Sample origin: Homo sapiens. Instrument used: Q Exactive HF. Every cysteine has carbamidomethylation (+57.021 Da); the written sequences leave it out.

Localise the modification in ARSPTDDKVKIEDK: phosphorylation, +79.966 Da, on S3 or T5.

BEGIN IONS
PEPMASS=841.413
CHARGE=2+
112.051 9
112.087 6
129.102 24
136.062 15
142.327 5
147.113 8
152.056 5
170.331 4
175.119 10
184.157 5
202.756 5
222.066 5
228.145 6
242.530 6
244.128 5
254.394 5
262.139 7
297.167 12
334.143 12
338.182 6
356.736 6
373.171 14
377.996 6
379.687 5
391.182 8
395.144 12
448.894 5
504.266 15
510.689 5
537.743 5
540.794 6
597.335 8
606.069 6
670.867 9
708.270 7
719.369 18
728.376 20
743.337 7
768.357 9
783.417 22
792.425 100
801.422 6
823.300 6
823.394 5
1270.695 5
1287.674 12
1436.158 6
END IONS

So it is S3: ARS(+79.97)PTDDKVKIEDK. ion(s): b3 at 395.144 and y11 at 1287.674 | fits: S3 | does not fit: T5.

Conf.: secure
Fragment matches:
  792.425 precursor-H3PO4 2+
  129.102 y1-H2O
  719.369 b13-H3PO4 2+
  504.266 y4
  373.171 y3-H2O
  297.167 b3-H3PO4
  395.144 b3
  1287.674 y11
  768.357 b13 2+
  147.113 y1
  391.182 y3
  597.335 b11-H3PO4 2+
  708.270 b6
  262.139 y2
  823.300 b7
  112.087 R-NH3 immonium
  540.794 b10-H3PO4 2+
  228.145 b2
  244.128 y2-H2O